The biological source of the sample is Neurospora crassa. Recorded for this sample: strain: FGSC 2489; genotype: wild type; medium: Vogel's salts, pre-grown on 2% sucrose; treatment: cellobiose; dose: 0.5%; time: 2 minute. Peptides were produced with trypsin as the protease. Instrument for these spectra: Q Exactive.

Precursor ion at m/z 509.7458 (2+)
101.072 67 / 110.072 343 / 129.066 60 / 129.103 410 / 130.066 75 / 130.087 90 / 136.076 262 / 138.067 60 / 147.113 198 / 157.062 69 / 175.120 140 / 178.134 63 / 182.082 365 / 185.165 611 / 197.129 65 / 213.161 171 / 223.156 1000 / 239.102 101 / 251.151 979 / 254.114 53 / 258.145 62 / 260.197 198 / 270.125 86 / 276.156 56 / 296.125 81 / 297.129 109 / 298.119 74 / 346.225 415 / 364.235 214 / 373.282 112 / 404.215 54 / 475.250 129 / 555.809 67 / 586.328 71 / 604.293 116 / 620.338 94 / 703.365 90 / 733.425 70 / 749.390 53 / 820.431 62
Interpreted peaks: 147.113 (y1 +K); 276.156 (y2 +E); 404.215 (y4 +GA); 475.250 (y5 +A); 604.293 (y6 +E); 703.365 (y7 +V); 129.103 (y1-H2O); 130.087 (y1-NH3); 258.145 (y2-H2O); 298.119 (b2-H2O)
Hits:
1. EWVEAGAEK (good)
Mods: none
Chemical formula: C45H67N11O16
Mass error: +0.3 ppm
Share of listed intensity explained: 17%
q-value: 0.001
Organism: Neurospora crassa
Order taken from the database: E1-W2, G6-A7